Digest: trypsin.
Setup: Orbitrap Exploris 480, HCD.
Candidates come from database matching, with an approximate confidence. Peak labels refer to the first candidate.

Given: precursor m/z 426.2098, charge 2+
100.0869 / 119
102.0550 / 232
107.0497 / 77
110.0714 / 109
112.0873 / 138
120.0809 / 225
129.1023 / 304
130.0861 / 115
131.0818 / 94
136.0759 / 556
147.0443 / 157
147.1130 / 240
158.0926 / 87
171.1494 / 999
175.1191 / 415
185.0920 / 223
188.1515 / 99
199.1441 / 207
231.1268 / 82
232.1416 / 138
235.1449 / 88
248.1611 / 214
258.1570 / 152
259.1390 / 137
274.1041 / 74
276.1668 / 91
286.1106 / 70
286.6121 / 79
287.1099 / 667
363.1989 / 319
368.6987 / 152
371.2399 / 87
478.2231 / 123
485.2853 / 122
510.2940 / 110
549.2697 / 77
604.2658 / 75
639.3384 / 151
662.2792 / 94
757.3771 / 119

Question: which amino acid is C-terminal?
K = lysine.

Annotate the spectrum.
- 102.0550: imm. E
- 129.1023: y1-H2O
- 130.0861: y1-NH3
- 136.0759: imm. Y
- 147.1130: y1
- 185.0920: a2
- 248.1611: y2
- 368.6987: y6²⁺
- 510.2940: y4
- 604.2658: b5
- 639.3384: y5

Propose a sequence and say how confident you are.
DPEYVTK
Confidence: 99%

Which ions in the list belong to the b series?
b5.